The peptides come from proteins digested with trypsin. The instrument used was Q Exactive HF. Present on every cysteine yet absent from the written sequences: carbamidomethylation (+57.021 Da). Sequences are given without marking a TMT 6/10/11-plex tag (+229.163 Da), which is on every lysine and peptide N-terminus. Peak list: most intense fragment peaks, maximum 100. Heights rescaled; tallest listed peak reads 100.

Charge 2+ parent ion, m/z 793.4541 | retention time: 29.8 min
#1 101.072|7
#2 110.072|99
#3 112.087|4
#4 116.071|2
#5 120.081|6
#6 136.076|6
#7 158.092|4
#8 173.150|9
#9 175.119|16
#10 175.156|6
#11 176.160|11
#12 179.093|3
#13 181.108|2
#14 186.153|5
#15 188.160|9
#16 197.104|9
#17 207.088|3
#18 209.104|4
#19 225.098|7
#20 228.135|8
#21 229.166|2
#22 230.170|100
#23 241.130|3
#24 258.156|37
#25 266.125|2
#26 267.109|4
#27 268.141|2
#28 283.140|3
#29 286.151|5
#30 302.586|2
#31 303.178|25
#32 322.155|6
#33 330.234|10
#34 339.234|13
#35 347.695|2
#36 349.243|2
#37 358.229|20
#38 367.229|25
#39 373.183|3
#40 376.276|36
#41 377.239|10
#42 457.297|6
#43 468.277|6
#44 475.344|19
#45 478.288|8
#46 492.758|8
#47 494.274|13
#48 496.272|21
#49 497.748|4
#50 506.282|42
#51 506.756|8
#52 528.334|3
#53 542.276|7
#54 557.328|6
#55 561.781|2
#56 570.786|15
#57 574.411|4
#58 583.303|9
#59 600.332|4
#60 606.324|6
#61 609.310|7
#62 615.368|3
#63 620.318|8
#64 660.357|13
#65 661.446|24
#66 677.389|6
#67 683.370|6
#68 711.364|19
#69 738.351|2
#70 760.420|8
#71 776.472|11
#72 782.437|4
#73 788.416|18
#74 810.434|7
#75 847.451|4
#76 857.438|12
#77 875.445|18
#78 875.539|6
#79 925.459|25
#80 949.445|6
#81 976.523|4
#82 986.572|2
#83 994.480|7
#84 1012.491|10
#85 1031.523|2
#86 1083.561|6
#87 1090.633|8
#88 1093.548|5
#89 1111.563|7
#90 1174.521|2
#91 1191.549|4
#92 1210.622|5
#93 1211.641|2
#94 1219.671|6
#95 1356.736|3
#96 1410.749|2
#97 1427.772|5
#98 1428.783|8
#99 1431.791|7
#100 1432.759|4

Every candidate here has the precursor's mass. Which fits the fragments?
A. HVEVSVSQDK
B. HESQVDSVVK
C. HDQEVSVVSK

B, peptide HESQVDSVVK. Matches among the b and y ions: 4 for A, 17 for B and 6 for C.

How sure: 99%
Annotated peaks: 230.170 tag ion | 110.072 H immonium | 376.276 y1 | 367.229 b1 | 925.459 b6 | 661.446 y4 | 496.272 b2 | 475.344 y2 | 711.364 b4 | 339.234 a1 | 776.472 y5 | 1012.491 b7 | 583.303 b3 | 1090.633 y8 | 1111.563 b8 | 101.072 Q immonium | 994.480 b7-H2O | 810.434 b5 | 875.539 y6 | 1083.561 a8 | 683.370 a4 | 1219.671 y9 | 468.277 a2 | 1210.622 b9 | 1093.548 b8-H2O | 574.411 y3 | 782.437 a5 | 497.748 b7-H2O^2 | 986.572 y7-NH3